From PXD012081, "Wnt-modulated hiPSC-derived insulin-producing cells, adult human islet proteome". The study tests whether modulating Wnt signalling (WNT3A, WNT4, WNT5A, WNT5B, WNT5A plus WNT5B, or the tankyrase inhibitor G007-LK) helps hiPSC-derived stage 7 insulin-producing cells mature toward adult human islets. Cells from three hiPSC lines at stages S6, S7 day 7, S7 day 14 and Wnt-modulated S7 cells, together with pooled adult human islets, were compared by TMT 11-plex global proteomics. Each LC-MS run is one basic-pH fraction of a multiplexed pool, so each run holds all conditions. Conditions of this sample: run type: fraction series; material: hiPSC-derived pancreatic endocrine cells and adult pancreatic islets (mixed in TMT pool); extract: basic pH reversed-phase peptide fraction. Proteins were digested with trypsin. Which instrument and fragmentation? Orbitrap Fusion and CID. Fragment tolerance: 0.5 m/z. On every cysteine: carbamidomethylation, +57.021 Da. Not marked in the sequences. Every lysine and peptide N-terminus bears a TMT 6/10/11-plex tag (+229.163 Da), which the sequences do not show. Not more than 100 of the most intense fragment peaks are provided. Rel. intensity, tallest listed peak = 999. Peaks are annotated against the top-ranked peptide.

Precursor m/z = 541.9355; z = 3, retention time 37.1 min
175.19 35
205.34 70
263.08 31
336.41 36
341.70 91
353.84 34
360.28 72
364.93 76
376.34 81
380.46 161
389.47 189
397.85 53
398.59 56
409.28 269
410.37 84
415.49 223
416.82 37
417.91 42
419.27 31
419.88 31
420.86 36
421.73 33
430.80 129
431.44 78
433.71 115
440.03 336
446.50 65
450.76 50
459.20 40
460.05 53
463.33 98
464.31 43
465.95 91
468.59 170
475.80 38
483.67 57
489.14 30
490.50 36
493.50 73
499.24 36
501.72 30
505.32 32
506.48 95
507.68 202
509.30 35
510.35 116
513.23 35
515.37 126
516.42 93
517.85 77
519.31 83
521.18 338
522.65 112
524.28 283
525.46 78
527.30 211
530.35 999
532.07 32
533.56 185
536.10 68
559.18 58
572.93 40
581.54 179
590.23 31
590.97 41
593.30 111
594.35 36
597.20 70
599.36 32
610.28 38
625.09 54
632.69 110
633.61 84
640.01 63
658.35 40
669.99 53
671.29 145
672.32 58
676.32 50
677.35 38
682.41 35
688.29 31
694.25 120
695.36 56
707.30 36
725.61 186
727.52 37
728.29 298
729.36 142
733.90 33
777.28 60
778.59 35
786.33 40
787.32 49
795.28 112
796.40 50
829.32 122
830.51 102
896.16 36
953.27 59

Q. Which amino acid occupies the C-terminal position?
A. Arginine (R).

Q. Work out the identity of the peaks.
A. y1 175.19, y3 409.28, y4 524.28, y5 671.29, y6 728.29, y7 829.32, y7(2+) 415.49, y8(2+) 465.95, b3 593.30, b4 694.25, b5 795.28, b11(2+) 725.61, b6-18(2+) 440.03, y3 iso1 410.37, y4 iso1 525.46, b3 iso1 594.35, y5 iso1 672.32, b4 iso1 695.36, y6 iso1 729.36, b5 iso1 796.40

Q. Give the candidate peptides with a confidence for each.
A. SFETTTGFDPHR
Match probability: 99%